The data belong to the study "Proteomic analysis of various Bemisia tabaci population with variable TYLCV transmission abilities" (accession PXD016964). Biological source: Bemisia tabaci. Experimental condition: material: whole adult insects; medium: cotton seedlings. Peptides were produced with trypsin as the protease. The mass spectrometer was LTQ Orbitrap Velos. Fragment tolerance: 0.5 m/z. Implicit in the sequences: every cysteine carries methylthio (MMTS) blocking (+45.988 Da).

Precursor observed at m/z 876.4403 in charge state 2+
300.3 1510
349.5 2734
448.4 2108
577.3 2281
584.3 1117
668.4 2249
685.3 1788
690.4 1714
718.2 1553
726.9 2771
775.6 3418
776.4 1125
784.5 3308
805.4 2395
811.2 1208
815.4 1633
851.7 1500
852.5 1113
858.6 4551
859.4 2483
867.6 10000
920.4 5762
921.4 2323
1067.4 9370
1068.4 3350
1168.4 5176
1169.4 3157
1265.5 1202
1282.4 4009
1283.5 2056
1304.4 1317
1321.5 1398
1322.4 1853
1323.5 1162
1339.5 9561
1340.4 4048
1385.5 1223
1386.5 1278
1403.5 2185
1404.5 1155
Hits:
#1 IADLGNTFDDLEVTTK	0.99
PTMs: none
Molecular formula: C76H122N18O29
Theoretical neutral mass: 1750.8625 Da
Explained intensity: 80%
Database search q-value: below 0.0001
Taxon: Bemisia tabaci
Neutral mass: 1750.866 Da
Residues the ladder does not order: I1-A2, T14-K16
Identified fragments: 448.4 (y4), 577.3 (y5 +E), 690.4 (y6 +L), 805.4 (y7 +D), 920.4 (y8 +D), 1067.4 (y9 +F), 1168.4 (y10 +T), 1282.4 (y11 +N), 1339.5 (y12 +G), 726.9 (y13²⁺ +L), 784.5 (y14²⁺ +D), 300.3 (b3 +IAD), 584.3 (b6 +LGN), 685.3 (b7 +T), 1304.4 (b12), 1403.5 (b13 +V), 1265.5 (y11-NH3), 1321.5 (y12-H2O), 668.4 (b7-NH3), 815.4 (b8-NH3), 1385.5 (b13-H2O), 1386.5 (b13-NH3), 867.6 (p-H2O²⁺), 921.4 (y8 isotope), 1068.4 (y9 isotope), 1169.4 (y10 isotope), 1283.5 (y11 isotope), 1340.4 (y12 isotope), 1404.5 (b13 isotope)